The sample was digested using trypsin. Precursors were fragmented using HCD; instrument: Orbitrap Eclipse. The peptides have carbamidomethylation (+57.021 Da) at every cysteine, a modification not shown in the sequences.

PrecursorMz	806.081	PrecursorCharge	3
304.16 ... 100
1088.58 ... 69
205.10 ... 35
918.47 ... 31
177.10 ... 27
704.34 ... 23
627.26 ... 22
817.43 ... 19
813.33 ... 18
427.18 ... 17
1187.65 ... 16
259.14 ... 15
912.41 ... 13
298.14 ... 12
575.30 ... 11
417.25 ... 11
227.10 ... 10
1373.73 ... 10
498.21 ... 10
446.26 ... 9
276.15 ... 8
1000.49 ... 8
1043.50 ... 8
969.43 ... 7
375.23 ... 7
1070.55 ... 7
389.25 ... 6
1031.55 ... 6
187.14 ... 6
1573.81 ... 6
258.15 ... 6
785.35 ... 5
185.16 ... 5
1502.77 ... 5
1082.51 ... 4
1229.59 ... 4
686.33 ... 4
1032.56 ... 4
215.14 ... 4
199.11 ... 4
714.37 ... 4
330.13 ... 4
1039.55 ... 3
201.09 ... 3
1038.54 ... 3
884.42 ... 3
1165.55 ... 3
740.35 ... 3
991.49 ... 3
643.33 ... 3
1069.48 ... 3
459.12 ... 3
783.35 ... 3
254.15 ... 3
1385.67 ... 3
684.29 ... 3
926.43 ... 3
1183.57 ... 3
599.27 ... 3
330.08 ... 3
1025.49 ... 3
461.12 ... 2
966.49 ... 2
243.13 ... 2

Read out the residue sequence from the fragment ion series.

Precursor: m/z 806.081; charge: 3+; neutral mass: 2415.221 Da.

The y ions, taken from the C-terminus, build up from water plus a proton (19.018):
y2 276.15: +257.13 = possibly A + W, or E + K, or R + T
y3 375.23: +99.08 = V
y4 446.26: +71.03 = A
y5 575.30: +129.04 = E
y6 704.34: +129.04 = E
y7 817.43: +113.09 = L/I
y8 918.47: +101.04 = T
y10 1088.58: +170.11 = possibly A + V, or G + L/I
y11 1187.65: +99.07 = V
y12 1373.73: +186.08 = W
y13 1502.77: +129.04 = E
y14 1573.81: +71.04 = A
What remains between the final y ion and the whole peptide (MH+)? 842.42 = a stretch that the mass alone does not identify

b ladder, read from the N-terminal end, beginning with a proton (1.007):
b2 205.10: +204.09 = possibly F + G
b3 304.16: +99.06 = V
b4 417.25: +113.09 = L/I
b? 1043.50: +626.25 = a stretch that the mass alone does not identify
b? 1229.59: +186.09 = W
b? 1385.67: +156.08 = possibly G + V

The complement of y 1573.81 lies 426.18 from b 417.25: a stretch that the mass alone does not identify
The complement of y 1088.58 lies 57.01 from b 1385.67: G
The complement of y 918.47 lies 113.10 from b 1385.67: L/I

Result: [204.09 Da]VL[426.18 Da]AEWVGLTLEEAV[257.13 Da], incomplete where a mass is shown. L = Leu or Ile.

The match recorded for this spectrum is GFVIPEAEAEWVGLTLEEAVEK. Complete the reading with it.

GF accounts for the 204.09 gap (calc. 204.090).
PEAE accounts for the 426.18 gap (calc. 426.175).
EK accounts for the 257.13 gap (calc. 257.138).
Its calculated mass is 2415.221 Da, and the precursor gives 2415.221.

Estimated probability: 0.99
Peak identities: 304.16 = b3+; 1088.58 = y10+; 205.10 = b2+; 918.47 = y8+; 177.10 = a2+; 704.34 = y6+; 627.26 = int PEAEAE; 817.43 = y7+; 427.18 = int PEAE; 1187.65 = y11+; 298.14 = int PEA; 575.30 = y5+; 417.25 = b4+; 227.10 = int PE; 1373.73 = y12+; 498.21 = int PEAEA; 446.26 = y4+; 276.15 = y2+; 1000.49 = y18++; 1043.50 = b10+; 375.23 = y3+; 389.25 = a4+; 187.14 = int LT-CO; 1573.81 = y14+; 258.15 = y2-H2O+; 1502.77 = y13+; 1229.59 = b11+; 686.33 = y6-H2O+; 215.14 = int LT; 199.11 = int PE-CO; 330.13 = int EAE; 201.09 = int EA; 991.49 = y18-H2O++; 1385.67 = b13+; 1025.49 = b10-H2O+; 243.13 = int LE